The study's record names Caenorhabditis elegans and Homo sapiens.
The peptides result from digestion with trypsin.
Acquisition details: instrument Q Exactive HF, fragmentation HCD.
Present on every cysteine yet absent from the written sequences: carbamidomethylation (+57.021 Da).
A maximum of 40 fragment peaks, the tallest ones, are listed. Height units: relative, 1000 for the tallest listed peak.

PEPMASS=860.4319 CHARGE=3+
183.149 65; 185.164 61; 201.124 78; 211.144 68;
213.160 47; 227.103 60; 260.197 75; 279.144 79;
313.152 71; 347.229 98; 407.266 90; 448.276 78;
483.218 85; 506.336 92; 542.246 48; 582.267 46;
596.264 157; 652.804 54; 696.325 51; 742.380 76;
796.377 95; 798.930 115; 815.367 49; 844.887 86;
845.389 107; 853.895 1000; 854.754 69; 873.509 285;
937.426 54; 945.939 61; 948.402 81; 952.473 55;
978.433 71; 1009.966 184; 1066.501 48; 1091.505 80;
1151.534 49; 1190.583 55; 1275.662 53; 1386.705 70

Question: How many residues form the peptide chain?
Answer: It contains 22 residues.

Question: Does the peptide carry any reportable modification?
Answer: Nope.

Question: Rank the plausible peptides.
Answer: ERRDNYMPEISTVDPSQLTSIK (99%)

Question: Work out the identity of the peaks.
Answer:
260.197 y2
347.229 y3
448.276 y4
873.509 y8
279.144 b4++
483.218 b7++
596.264 b9++
652.804 b10++
696.325 b11++
796.377 b13++
853.895 b14++
945.939 b16++
1009.966 b17++
1066.501 b18++
798.930 y15-H2O++
948.402 b7-NH3
844.887 b14-H2O++
845.389 b14-NH3++
937.426 b16-NH3++
1151.534 b20-H2O++
854.754 prec-NH3+++
201.124 internal IS
227.103 internal PE
313.152 internal PSQ

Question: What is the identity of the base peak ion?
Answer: The peak at m/z 853.895 is the ion b14++, which here means the first 14 residues (ERRDNYMPEISTVD), charge 2+.

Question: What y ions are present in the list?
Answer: y2, y3, y4 and y8.

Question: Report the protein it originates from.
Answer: Small ribosomal subunit protein eS17 (rps-17, O01692, Caenorhabditis elegans), residues 79 to 100.

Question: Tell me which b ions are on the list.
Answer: b4, b7, b9, b10, b11, b13, b14, b16, b17 and b18.